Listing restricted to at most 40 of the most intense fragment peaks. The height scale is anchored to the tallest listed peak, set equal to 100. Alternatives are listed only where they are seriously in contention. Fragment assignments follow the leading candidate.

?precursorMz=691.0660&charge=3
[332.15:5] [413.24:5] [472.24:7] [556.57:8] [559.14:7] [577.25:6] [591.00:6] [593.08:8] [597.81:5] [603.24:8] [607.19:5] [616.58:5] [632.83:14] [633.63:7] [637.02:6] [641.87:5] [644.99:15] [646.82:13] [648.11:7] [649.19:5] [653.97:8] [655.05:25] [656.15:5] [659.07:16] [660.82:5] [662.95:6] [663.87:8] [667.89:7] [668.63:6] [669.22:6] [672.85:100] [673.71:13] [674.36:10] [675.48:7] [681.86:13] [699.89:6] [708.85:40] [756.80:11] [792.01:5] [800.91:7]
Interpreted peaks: 559.14 = y5, 756.80 = b12++
ID: [+229.1629]-LEEIADLVTSVLSSPIR 60%
Measured neutral mass: 2070.176 Da

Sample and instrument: The sample analysed here came from Mus musculus. Sample details: strain: embryonic stem cells; material: cells; extract: CAPTURE2.0 biotin pull-down (biotinylated dCas9 with MIR-targeting sgRNAs). The proteins were cleaved with trypsin. Acquisition details: instrument Orbitrap Eclipse, fragmentation CID. Fragment m/z values are accurate only to about 0.5.